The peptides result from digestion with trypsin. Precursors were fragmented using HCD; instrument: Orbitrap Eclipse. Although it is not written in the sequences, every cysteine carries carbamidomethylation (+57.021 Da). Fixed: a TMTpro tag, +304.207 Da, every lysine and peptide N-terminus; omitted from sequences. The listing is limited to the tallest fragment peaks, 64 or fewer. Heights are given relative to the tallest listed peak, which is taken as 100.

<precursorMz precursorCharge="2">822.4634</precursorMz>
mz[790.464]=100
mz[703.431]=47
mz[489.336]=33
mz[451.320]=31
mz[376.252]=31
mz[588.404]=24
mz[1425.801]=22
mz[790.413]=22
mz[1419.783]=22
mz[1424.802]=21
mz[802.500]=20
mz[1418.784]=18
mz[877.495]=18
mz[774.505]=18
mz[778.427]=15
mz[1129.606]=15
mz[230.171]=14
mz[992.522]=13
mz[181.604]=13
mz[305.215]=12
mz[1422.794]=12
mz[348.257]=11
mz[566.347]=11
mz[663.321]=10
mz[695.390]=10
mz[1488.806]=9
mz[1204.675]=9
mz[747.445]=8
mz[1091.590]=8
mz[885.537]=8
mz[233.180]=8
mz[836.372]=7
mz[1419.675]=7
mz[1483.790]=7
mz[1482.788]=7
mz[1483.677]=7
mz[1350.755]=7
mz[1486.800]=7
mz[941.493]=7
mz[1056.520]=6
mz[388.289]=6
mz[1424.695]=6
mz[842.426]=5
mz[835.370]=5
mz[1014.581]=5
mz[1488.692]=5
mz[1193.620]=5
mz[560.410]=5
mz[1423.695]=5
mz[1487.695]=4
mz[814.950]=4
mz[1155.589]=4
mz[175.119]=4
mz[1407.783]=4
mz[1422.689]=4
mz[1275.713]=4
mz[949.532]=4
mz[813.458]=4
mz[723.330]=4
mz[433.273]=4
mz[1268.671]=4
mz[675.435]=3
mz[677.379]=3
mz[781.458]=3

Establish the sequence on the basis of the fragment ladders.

The precursor, m/z 822.4634 with charge state 2+, has neutral mass 1642.912 Da.

With water plus a proton (19.018) as the starting point, the y ladder from the C-terminus reads:
y1 451.320: +432.302 = K(+304.21)
y2 566.347: +115.027 = D
y3 695.390: +129.043 = E
y4 842.426: +147.036 = M(+15.99)
y5 941.493: +99.067 = V
y6 1056.520: +115.027 = D
y7 1155.589: +99.069 = V
y8 1268.671: +113.082 = L/I
Gap between the last y ion and the whole peptide (MH+): 375.25 = A with the terminal +304.21

b ladder, starting at 1.007 for a proton, read from the N-terminus:
b1 376.252: +375.245 = A with the terminal +304.21
b2 489.336: +113.084 = L/I
b3 588.404: +99.068 = V
b4 703.431: +115.027 = D
b5 802.500: +99.069 = V
b6 949.532: +147.032 = M(+15.99)
End of the b ladder to MH+ - H2O: 676.38 = an unread stretch

The match is ALVDVM(+15.99)EDK (calculated mass 1642.910 Da). Note that the steps do not separate L from I.

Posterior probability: 99%
Explained peaks: tag ion = 305.215; a1 = 348.257; b1 = 376.252; y1 = 451.320; b2 = 489.336; a3 = 560.410; y2 = 566.347; b3 = 588.404; a4 = 675.435; y3-H2O = 677.379; y3 = 695.390; b4 = 703.431; a5 = 774.505; y4-CH4SO = 778.427; p-CH4SO 2+ = 790.464; b5 = 802.500; p-H2O 2+ = 813.458; y4 = 842.426; y5-CH4SO = 877.495; b6-CH4SO = 885.537; y5 = 941.493; b6 = 949.532; y6-CH4SO = 992.522; b7-CH4SO = 1014.581; y6 = 1056.520; y7-CH4SO = 1091.590; b8-CH4SO = 1129.606; y7 = 1155.589; y8-CH4SO = 1204.675; y8 = 1268.671